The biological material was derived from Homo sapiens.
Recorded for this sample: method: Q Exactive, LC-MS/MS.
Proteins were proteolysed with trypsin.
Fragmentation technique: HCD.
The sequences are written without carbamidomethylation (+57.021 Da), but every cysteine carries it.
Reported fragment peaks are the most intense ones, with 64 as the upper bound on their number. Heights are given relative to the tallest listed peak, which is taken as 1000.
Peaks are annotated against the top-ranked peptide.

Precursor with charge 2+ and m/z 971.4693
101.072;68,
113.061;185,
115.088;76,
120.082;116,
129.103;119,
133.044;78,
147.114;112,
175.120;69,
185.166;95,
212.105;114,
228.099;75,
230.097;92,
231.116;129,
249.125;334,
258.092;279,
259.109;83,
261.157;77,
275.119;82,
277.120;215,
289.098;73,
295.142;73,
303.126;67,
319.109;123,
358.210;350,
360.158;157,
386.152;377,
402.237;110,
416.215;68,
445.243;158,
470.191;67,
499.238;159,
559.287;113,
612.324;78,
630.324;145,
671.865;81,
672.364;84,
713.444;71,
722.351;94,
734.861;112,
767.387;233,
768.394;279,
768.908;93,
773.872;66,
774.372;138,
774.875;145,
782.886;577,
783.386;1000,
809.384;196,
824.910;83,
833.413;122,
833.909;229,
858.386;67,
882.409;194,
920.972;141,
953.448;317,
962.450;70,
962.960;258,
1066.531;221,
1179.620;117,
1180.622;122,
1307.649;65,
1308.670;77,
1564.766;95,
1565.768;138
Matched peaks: 101.072 -> imm Q, 120.082 -> imm F, 129.103 -> y1-H2O, 133.044 -> imm C(cam), 147.114 -> y1, 212.105 -> internal-PN, 230.097 -> internal-PC-CO, 249.125 -> a2, 258.092 -> internal-PC, 259.109 -> b2-H2O, 261.157 -> y2, 277.120 -> b2, 289.098 -> internal-CQ, 358.210 -> y3, 360.158 -> b3-H2O, 386.152 -> internal-PCQ, 445.243 -> y4, 499.238 -> internal-PCQL, 559.287 -> y5, 612.324 -> internal-PCQLL, 630.324 -> y6, 767.387 -> y7, 774.372 -> y14-NH3++, 774.875 -> y14-NH3++ isotope, 782.886 -> y14++, 783.386 -> y14++ isotope, 833.413 -> y15++, 833.909 -> y15++ isotope, 858.386 -> b7-H2O, 882.409 -> y8, 953.448 -> y9, 962.960 -> p-NH3++, 1066.531 -> y10, 1179.620 -> y11, 1180.622 -> y11 isotope, 1564.766 -> y14, 1565.768 -> y14 isotope
Matches:
1) Q(deam)FTPCQLLADHANSPNK (confidence 98%)
Mods: deamidation on Q1
Molecular formula: C83H128N24O28S
Calculated mass: 1940.9051 Da
Error: +9.8 ppm
Cleavages seen: 13 of 16
Observed mass: 1940.924 Da